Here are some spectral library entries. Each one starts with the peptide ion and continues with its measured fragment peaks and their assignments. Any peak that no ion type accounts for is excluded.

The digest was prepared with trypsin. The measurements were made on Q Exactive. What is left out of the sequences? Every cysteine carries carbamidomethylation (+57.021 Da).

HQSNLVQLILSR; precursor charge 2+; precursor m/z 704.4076
175.12: 7 <y1>
249.10: 11 <b2-NH3>
266.13: 14 <b2>
729.46: 13 <y6>
828.53: 17 <y7>
920.49: 15 <b8>
941.61: 7 <y8>
1055.66: 14 <y9>
1142.69: 100 <y10>
1252.74: 9 <y11-H2O>
1270.75: 34 <y11>
1407.80: 56 <precursor>
ID confidence: very high

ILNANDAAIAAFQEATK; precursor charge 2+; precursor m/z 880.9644
129.10: 8 <y1-H2O>
147.11: 5 <y1>
158.09: 8 <int. NA-CO>
186.09: 13 <int. NA>
199.18: 31 <a2>
227.18: 21 <b2>
228.13: 9 <int. LN>
248.16: 6 <y2>
256.17: 4 <int. AAI>
258.11: 9 <int. QE>
276.13: 9 <int. FQ>
299.17: 8 <int. LNA>
300.13: 5 <int. NAN>
301.12: 9 <int. AND>
319.20: 10 <y3>
329.15: 5 <int. QEA>
341.22: 22 <b3>
372.15: 7 <int. ANDA>
405.18: 4 <int. FQE>
412.26: 6 <b4>
415.16: 6 <int. NAND>
430.23: 5 <y4-H2O>
448.24: 14 <y4>
476.22: 4 <int. AFQE>
558.29: 5 <y5-H2O>
559.27: 10 <y5-NH3>
576.30: 20 <y5>
624.30: 10 <b6-NH3>
695.34: 6 <b7-NH3>
723.37: 37 <y6>
766.38: 6 <b8-NH3>
794.41: 48 <y7>
865.44: 100 <y8>
978.53: 68 <y9>
1049.56: 58 <y10>
1120.60: 44 <y11>
1235.63: 35 <y12>
1349.67: 37 <y13>
1420.71: 20 <y14>
1517.72: 5 <y15-NH3>
1534.75: 18 <y15>
ID confidence: very high